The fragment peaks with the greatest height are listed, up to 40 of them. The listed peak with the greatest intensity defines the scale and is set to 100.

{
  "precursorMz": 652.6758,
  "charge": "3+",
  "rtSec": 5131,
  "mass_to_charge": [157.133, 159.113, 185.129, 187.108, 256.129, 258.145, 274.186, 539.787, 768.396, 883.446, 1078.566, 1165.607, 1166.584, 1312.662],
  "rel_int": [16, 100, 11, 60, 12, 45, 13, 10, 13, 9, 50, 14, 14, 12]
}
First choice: SVAISSVFSPVNHDLEVR
Assignment confidence: good
Molecular formula: C86H138N24O28; Calculated mass: 1955.0112 Da; Precursor error: -2.9 ppm; Intensity explained: 91%; Cleavages seen: 7 of 17; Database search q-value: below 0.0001; Observed mass: 1955.006 Da; Residues whose order the peaks leave open: S1-V2, I4-V7, P10-N12, H13-E16, V17-R18
Peak annotations: {"157.133": "internal AI-CO", "159.113": "a2", "185.129": "internal AI", "187.108": "b2", "258.145": "b3", "274.186": "y2", "539.787": "y9²⁺", "768.396": "y6", "1078.566": "y9", "1165.607": "y10", "1312.662": "y11"}

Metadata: Sampled organism(s): Microbacterium sp. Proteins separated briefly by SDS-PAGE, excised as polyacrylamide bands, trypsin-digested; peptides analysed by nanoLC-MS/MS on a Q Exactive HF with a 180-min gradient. Recorded for this sample: strain: Viu2A. Enzymatic digestion was performed using trypsin. Acquired on Q Exactive HF.